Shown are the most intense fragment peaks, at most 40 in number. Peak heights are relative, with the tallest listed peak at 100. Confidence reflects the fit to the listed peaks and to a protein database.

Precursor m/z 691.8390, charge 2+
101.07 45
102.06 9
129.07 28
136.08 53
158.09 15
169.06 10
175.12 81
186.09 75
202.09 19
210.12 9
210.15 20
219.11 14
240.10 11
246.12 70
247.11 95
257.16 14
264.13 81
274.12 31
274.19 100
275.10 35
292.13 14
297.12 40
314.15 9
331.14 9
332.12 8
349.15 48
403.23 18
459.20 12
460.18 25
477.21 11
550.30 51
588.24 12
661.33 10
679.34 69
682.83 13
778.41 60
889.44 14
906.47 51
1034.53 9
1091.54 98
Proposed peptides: {"QYGQQVEFEVR": 0.99}
Theoretical neutral mass: 1381.6626 Da
Precursor error: +0.6 ppm
Intensity explained: 77%
Cleavages seen: 9 of 10
Protein match: Trigger factor (tig, Q0KBK5)
Residues: 57-67
Taxon: Cupriavidus necator
What each peak is:
274.19	y2
1091.54	y9
175.12	y1
264.13	a2
186.09	int GQ
679.34	y5
778.41	y6
136.08	imm Y
906.47	y7
550.30	y4
349.15	b3
101.07	a1
275.10	b2-NH3
274.12	b2-H2O
460.18	b4-NH3
403.23	y3
158.09	y1-NH3
257.16	y2-NH3
889.44	y7-NH3
292.13	b2
682.83	parent-H2O++
459.20	b4-H2O
588.24	b5-NH3
477.21	b4
661.33	y5-H2O
1034.53	y8
331.14	b3-H2O
314.15	int GQQ
102.06	imm E
332.12	b3-NH3

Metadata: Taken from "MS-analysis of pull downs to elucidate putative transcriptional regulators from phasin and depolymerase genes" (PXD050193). Species of origin: Cupriavidus necator H16. Sample conditions: strain: Re2058/pCB113 (derived from H16); material: promoter pull-down eluate from crude protein extract; medium: mineral salts medium with canola oil and urea; treatment: promoter DNA pull-down. The protease here was trypsin. The instrument in this experiment was Q Exactive HF. The software merged each recognised isotope cluster into one peak at charge 1.